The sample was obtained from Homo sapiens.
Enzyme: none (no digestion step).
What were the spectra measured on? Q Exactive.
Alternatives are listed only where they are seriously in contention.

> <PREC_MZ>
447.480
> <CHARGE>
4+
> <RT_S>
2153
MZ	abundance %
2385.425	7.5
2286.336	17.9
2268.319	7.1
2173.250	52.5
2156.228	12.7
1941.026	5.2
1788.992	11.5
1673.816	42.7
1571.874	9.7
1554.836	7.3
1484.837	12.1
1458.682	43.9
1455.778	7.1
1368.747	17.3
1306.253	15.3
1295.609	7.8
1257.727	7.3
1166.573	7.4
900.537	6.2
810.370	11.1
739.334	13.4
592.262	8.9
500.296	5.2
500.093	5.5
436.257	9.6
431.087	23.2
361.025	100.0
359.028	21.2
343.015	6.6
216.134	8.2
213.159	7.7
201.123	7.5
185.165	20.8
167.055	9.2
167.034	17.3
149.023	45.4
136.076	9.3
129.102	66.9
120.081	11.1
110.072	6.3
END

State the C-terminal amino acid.
Threonine, T.

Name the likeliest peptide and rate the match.
ISKYELDKAFSDRNT
Chance of being right: 99%

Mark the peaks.
120.08: immonium F, 136.08: immonium Y, 201.12: b2, 592.26: y5, 739.33: y6, 810.37: y7, 1166.57: y10, 1295.61: y11, 1458.68: y12, 1673.82: y14

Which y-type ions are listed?
y5, y6, y7, y10, y11, y12 and y14.

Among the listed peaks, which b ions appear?
b2.

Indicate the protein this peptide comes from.
Complement C3 (C3, P01024), residues 1429 to 1443.

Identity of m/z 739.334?
m/z: 739.334 | Ion: y6 | Description: the last 6 residues (FSDRNT), charge 1+